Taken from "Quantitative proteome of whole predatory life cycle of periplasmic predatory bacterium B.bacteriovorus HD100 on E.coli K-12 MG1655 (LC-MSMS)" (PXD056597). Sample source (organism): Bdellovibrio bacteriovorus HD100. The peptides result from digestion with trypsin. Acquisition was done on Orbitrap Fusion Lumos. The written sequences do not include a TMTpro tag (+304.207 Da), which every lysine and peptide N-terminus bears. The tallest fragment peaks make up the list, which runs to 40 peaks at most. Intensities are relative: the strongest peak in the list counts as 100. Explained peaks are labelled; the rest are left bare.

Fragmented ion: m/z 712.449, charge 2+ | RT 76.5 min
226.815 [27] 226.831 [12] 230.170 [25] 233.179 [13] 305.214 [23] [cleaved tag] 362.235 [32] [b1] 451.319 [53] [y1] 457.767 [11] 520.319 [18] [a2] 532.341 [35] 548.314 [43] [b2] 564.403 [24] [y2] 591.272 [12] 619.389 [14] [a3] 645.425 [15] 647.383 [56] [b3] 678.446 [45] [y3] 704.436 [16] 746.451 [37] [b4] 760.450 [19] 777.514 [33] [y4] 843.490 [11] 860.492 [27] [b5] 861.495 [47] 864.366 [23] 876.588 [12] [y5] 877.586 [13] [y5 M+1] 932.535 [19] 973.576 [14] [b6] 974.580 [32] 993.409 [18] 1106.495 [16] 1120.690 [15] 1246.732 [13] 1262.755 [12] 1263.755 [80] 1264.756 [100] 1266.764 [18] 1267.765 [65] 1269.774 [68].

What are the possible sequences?
GWVVNLK - firm
Probably co-isolated: NLLDTAVLEGTDEESAR (3+, m/z 713.04): b2 = 532.341 | y5 = 591.272 | b3 = 645.425 | b4 = 760.450 | b5 = 861.495 | y8 = 864.366 | b6 = 932.535 | y9 = 993.409 | y10 = 1106.495